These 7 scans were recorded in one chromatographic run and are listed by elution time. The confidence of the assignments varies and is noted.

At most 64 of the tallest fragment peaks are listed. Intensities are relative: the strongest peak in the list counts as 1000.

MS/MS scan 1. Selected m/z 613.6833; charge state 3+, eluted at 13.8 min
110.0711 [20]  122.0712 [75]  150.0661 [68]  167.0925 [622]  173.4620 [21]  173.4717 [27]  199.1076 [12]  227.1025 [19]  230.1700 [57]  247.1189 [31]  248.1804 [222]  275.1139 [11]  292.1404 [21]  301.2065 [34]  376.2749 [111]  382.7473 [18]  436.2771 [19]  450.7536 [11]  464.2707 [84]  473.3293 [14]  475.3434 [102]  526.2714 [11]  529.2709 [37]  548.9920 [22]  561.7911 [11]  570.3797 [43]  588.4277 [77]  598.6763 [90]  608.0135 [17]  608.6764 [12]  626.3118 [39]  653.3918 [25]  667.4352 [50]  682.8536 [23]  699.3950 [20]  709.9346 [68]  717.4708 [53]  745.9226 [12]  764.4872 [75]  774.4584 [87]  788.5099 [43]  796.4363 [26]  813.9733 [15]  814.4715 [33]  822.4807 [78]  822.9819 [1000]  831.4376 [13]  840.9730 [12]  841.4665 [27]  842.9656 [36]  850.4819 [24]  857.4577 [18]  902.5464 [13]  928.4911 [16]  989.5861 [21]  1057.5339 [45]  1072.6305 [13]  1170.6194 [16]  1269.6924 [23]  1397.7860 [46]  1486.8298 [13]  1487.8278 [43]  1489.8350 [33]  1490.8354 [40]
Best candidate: [TMT6plex]-H[Carbamidomethyl]PELSSNAELVK[TMT6plex] - low; alternatively [TMT6plex]-HPE[Carbamidomethyl]LSSNAELVK[TMT6plex] - very low
Same sequence; the site is what is uncertain.
Measured neutral mass: 1838.028 Da
Identified fragments under the best match:
| m/z | ion |
|---|---|
| 376.2749 | y1+ |
| 475.3434 | y2+ |
| 588.4277 | y3+ |
| 230.1700 | whole tag |
| 717.4708 | y4+ |
| 1397.7860 | y11-H2O+ |
| 788.5099 | y5+ |
| 626.3118 | b9++ |
| 682.8536 | b10++ |
| 989.5861 | y7+ |
| 110.0711 | Imm-H |
| 699.3950 | y11-H2O++ |
| 608.0135 | p-NH3+++ |
| 902.5464 | y6+ |
| 561.7911 | b8++ |
| 526.2714 | b7++ |

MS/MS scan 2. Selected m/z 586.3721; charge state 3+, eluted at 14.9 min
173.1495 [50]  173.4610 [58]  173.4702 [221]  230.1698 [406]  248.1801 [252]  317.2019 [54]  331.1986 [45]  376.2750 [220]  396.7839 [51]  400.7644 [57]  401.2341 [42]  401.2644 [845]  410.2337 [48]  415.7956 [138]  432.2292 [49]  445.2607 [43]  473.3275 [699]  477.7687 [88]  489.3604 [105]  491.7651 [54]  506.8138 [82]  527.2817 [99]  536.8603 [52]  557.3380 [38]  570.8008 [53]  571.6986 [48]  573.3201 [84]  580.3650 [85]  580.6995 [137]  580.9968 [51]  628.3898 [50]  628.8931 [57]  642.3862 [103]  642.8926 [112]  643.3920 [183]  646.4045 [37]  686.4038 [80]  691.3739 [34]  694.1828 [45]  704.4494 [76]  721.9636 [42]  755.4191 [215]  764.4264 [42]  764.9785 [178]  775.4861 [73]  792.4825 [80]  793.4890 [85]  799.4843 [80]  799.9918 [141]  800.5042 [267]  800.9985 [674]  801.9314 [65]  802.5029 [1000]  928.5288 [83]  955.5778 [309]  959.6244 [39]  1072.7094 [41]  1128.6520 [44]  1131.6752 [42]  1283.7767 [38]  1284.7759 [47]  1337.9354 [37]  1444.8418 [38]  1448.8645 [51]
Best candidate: [TMT6plex]-VK[TMT6plex]DPNTGLPK[TMT6plex] as its M+1 isotope - fairly high
Protein: Putative actin binding protein (CTHT_0059400, G0SER2)
Taxon: Chaetomium thermophilum
Measured neutral mass: 1756.094 Da (M+1 peak)
Identified fragments:
| m/z | ion |
|---|---|
| 401.2644 | b3++ |
| 473.3275 | y2+ |
| 230.1698 | whole tag |
| 955.5778 | y7+ |
| 376.2750 | y1+ |
| 580.6995 | p-NH3+++ iso1 |
| 642.8926 | b8++ iso1 |
| 642.3862 | b8++ |
| 580.3650 | p-NH3+++ |
| 506.8138 | b5++ |
| 1284.7759 | b8+ iso1 |
| 1283.7767 | b8+ |
| 557.3380 | b6++ |

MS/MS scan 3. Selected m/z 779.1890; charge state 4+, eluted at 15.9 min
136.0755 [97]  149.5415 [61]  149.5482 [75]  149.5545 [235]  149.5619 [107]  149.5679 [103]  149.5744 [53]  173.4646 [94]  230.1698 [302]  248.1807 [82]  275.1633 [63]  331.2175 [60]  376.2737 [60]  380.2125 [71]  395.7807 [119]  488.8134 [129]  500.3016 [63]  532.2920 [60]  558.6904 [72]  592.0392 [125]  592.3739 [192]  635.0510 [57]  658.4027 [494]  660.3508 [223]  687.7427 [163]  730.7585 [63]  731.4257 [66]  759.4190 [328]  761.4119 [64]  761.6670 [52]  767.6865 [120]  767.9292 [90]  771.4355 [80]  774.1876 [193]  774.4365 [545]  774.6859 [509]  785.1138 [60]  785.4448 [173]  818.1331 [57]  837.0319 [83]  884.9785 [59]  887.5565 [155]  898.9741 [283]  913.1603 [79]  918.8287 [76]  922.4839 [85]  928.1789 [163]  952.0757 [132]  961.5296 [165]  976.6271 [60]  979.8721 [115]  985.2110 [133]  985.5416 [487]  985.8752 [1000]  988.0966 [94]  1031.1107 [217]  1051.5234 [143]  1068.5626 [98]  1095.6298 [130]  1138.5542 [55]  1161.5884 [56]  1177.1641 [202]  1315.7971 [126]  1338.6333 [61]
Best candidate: [TMT6plex]-TSNQVYESAETK[TMT6plex]PLEGEGK[TMT6plex]K[TMT6plex] as its M+2 isotope - high
Protein: ATP synthase subunit gamma (CTHT_0057740, G0SCM3)
Taxon: Chaetomium thermophilum
Measured neutral mass: 3112.727 Da (M+2 peak)
Identified fragments:
| m/z | ion |
|---|---|
| 774.4365 | p-NH3++++ |
| 774.6859 | p-NH3++++ iso1 |
| 658.4027 | y8++ |
| 759.4190 | b5+ |
| 230.1698 | whole tag |
| 898.9741 | b12++ |
| 660.3508 | b4+ |
| 1031.1107 | y13++ |
| 1177.1641 | y15++ |
| 774.1876 | p-H2O++++ |
| 592.3739 | y10+++ iso1 |
| 785.4448 | y15+++ iso1 |
| 687.7427 | y13+++ |
| 887.5565 | y10++ |
| 1051.5234 | b7+ |
| 952.0757 | y11++ |
| 1095.6298 | y14++ |
| 488.8134 | y5++ |
| 1315.7971 | y8+ |
| 592.0392 | y10+++ |
| 395.7807 | y3++ |
| 1068.5626 | b15++ |
| 136.0755 | Imm-Y |
| 922.4839 | b6+ |
| 837.0319 | y9++ |
| 731.4257 | a5+ |
| 730.7585 | y14+++ |
| 1338.6333 | b10+ |
| 785.1138 | y15+++ |
| 376.2737 | y1+ |
| 976.6271 | y5+ |
| 331.2175 | b1+ |
| 532.2920 | b3+ |
| 635.0510 | y11+++ |
| 818.1331 | y16+++ |
| 1161.5884 | b17++ |
| 1138.5542 | b8+ |

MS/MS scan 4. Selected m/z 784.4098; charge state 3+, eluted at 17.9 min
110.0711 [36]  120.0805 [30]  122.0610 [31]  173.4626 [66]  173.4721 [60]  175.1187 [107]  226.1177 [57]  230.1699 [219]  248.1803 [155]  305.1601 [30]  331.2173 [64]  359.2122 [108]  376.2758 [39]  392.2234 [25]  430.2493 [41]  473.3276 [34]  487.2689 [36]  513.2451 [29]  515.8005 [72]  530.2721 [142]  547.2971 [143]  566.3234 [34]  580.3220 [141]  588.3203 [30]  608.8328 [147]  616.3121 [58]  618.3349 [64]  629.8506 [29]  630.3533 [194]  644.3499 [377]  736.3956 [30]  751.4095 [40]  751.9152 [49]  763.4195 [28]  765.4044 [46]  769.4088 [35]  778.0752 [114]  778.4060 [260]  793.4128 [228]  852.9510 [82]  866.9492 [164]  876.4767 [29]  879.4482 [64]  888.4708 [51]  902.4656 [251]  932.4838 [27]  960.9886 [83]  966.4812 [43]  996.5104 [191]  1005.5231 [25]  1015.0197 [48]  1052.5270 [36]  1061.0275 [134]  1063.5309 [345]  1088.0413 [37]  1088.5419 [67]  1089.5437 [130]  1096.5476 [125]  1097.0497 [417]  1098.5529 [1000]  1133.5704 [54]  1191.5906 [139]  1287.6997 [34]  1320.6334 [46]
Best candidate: [TMT6plex]-EAGEGK[TMT6plex]EGAPSNFAPQFR as its M+1 isotope - high
Protein: 40S ribosomal protein s10-like protein (CTHT_0002610, G0RZD8)
Taxon: Chaetomium thermophilum
Measured neutral mass: 2350.208 Da (M+1 peak)
Identified fragments:
| m/z | ion |
|---|---|
| 644.3499 | b9++ |
| 1063.5309 | y9+ |
| 778.4060 | p-NH3+++ |
| 902.4656 | b14++ |
| 793.4128 | b12++ |
| 230.1699 | whole tag |
| 996.5104 | y17++ |
| 866.9492 | b13++ |
| 608.8328 | b8++ |
| 547.2971 | y4+ |
| 530.2721 | y4-NH3+ |
| 580.3220 | b7++ |
| 1191.5906 | y11+ |
| 778.0752 | p-H2O+++ |
| 359.2122 | b1+ |
| 175.1187 | y1+ |
| 960.9886 | y16++ |
| 515.8005 | b6++ |
| 879.4482 | y7+ |
| 331.2173 | a1+ |
| 618.3349 | y5+ |
| 616.3121 | b4+ |
| 226.1177 | int(PQ) |
| 1015.0197 | b16++ |
| 765.4044 | y6+ |
| 1320.6334 | y12+ |
| 966.4812 | y8+ |
| 430.2493 | b2+ |
| 487.2689 | b3+ |
| 1287.6997 | b9+ |
| 120.0805 | Imm-F |
| 588.3203 | a4+ |
| 736.3956 | b11++ |
| 305.1601 | y2-NH3+ |
| 932.4838 | y15++ |

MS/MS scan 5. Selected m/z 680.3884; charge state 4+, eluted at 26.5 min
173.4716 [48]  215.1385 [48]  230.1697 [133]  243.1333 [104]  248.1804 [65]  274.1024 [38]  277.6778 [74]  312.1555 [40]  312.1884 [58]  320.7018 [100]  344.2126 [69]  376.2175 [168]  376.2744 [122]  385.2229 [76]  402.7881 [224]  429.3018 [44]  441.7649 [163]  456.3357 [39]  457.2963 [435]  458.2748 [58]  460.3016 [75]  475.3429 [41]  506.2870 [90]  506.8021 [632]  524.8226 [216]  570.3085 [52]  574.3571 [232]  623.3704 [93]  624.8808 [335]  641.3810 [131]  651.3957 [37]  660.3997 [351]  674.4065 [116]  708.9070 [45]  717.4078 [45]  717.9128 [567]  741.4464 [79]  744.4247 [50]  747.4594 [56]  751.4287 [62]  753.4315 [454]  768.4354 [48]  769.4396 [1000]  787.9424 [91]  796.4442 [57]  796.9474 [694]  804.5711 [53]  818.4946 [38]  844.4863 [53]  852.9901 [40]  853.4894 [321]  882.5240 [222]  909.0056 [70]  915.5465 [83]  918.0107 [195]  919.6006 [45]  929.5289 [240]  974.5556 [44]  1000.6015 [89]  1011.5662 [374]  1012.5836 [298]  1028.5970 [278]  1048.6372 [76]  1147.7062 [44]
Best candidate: [TMT6plex]-NLPSQIELSADATVEDAK[TMT6plex]K[TMT6plex] as its M+2 isotope - high
Protein: very-long-chain enoyl-CoA reductase (CTHT_0001860, G0RZ65)
Taxon: Chaetomium thermophilum
Measured neutral mass: 2717.524 Da (M+2 peak)
Identified fragments:
| m/z | ion |
|---|---|
| 769.4396 | b5+ |
| 796.9474 | y11++ |
| 717.9128 | y9++ |
| 753.4315 | y10++ |
| 457.2963 | b2+ |
| 1011.5662 | b7+ |
| 660.3997 | y8++ |
| 624.8808 | y7++ |
| 853.4894 | y12++ |
| 574.3571 | y6++ |
| 402.7881 | y3++ |
| 882.5240 | b6+ |
| 524.8226 | y5++ |
| 918.0107 | y13++ |
| 230.1697 | whole tag |
| 641.3810 | b4+ |
| 376.2744 | y1+ |
| 243.1333 | int(IE) |
| 623.3704 | b4-H2O+ |
| 787.9424 | y11-H2O++ |
| 741.4464 | a5+ |
| 1048.6372 | y5+ |
| 460.3016 | y4++ |
| 909.0056 | y13-H2O++ |
| 344.2126 | b1+ |
| 751.4287 | b5-H2O+ |
| 804.5711 | y3+ |
| 844.4863 | y12-H2O++ |
| 744.4247 | y10-H2O++ |
| 215.1385 | int(IE-CO) |
| 919.6006 | y4+ |
| 708.9070 | y9-H2O++ |
| 1147.7062 | y6+ |
| 429.3018 | a2+ |
| 974.5556 | y14++ |
| 274.1024 | int(SAD) |
| 651.3957 | y8-H2O++ |

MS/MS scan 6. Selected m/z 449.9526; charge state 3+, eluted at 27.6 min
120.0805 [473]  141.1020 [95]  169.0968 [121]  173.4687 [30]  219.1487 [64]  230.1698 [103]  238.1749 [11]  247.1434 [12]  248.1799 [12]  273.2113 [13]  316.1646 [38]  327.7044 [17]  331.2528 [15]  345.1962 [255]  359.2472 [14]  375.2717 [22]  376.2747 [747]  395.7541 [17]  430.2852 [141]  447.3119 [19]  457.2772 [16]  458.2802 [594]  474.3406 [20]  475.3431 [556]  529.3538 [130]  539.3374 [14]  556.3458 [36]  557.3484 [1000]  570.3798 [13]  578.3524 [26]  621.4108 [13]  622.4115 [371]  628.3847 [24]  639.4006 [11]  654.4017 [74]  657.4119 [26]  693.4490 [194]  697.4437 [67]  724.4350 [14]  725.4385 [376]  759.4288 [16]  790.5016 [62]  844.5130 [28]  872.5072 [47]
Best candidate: [TMT6plex]-DLVPAFVK[TMT6plex] as its M+1 isotope - high
Protein: Phosphatase PP2A regulatory subunit A/Splicing factor 3B subunit 1-like HEAT repeat domain-containing protein (CTHT_0026380, G0S6I9)
Taxon: Chaetomium thermophilum
Measured neutral mass: 1346.836 Da (M+1 peak)
Identified fragments:
| m/z | ion |
|---|---|
| 557.3484 | b3+ |
| 376.2747 | y1+ |
| 458.2802 | b2+ |
| 475.3431 | y2+ |
| 120.0805 | Imm-F |
| 725.4385 | b5+ |
| 622.4115 | y3+ |
| 345.1962 | b1+ |
| 693.4490 | y4+ |
| 430.2852 | a2+ |
| 529.3538 | a3+ |
| 169.0968 | int(PA) |
| 230.1698 | whole tag |
| 141.1020 | int(PA-CO) |
| 654.4017 | b4+ |
| 697.4437 | a5+ |
| 219.1487 | int(FV-CO) |
| 790.5016 | y5+ |
| 872.5072 | b6+ |
| 316.1646 | int(PAF) |
| 844.5130 | a6+ |
| 395.7541 | y5++ |
| 359.2472 | y1-NH3+ |
| 539.3374 | b3-H2O+ |
| 247.1434 | int(FV) |
| 238.1749 | y2++ |

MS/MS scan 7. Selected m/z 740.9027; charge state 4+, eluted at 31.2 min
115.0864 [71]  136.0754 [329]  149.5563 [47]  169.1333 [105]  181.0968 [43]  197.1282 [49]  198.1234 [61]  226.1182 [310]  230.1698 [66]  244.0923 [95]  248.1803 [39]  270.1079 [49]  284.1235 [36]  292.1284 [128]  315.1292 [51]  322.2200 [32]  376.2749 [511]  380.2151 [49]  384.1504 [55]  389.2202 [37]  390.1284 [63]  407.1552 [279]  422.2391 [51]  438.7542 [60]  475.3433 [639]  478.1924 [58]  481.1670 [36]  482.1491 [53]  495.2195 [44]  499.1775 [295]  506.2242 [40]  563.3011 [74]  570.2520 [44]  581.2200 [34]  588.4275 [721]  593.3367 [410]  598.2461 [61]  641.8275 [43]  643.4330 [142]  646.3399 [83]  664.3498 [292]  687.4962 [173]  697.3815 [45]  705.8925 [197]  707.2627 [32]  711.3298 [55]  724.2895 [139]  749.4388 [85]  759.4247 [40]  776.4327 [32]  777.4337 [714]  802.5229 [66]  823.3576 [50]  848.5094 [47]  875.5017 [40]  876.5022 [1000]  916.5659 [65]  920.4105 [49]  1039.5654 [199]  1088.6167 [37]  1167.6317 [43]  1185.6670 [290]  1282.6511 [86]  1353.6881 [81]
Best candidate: [TMT6plex]-GFETLVYQDAPVPQPGDNDVLVK[TMT6plex] as its M+1 isotope - high
Protein: Alcohol dehydrogenase-like protein (CTHT_0049370, G0SB93)
Taxon: Chaetomium thermophilum
Measured neutral mass: 2959.582 Da (M+1 peak)
Identified fragments:
| m/z | ion |
|---|---|
| 876.5022 | b6+ |
| 588.4275 | y3+ |
| 777.4337 | b5+ |
| 475.3433 | y2+ |
| 376.2749 | y1+ |
| 593.3367 | y9++ |
| 136.0754 | Imm-Y |
| 226.1182 | int(PQ) |
| 499.1775 | int(PGDND) |
| 664.3498 | b4+ |
| 1185.6670 | y9+ |
| 407.1552 | int(YQD) |
| 1039.5654 | b7+ |
| 705.8925 | y11++ |
| 687.4962 | y4+ |
| 292.1284 | int(YQ) |
| 169.1333 | int(PV-CO) |
| 244.0923 | int(QD) |
| 1282.6511 | b9+ |
| 749.4388 | a5+ |
| 646.3399 | b4-H2O+ |
| 1353.6881 | b10+ |
| 563.3011 | b3+ |
| 230.1698 | whole tag |
| 802.5229 | y5+ |
| 916.5659 | y6+ |
| 598.2461 | int(PGDNDV) |
| 198.1234 | int(PQ-CO) |
| 478.1924 | int(YQDA) |
| 384.1504 | int(PGDN) |
| 422.2391 | int(PVPQ) |
| 315.1292 | int(QDA) |
| 197.1282 | int(PV) |
| 270.1079 | int(PGD) |
| 848.5094 | a6+ |
| 697.3815 | y11-NH3++ |
| 495.2195 | int(PQPGD) |
| 1167.6317 | b8+ |
| 506.2242 | int(VYQD) |
| 759.4247 | b5-H2O+ |
| 1088.6167 | y8+ |
| 284.1235 | int(DAP) |

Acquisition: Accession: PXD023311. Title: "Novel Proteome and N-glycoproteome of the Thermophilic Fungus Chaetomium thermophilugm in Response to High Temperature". Sample: Thermochaetoides thermophila. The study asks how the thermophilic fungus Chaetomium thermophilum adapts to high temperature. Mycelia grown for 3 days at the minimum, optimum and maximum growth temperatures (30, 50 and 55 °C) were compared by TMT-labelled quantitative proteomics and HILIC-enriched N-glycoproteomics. Enzyme: trypsin. Fragmentation by HCD; spectra measured on Q Exactive Plus.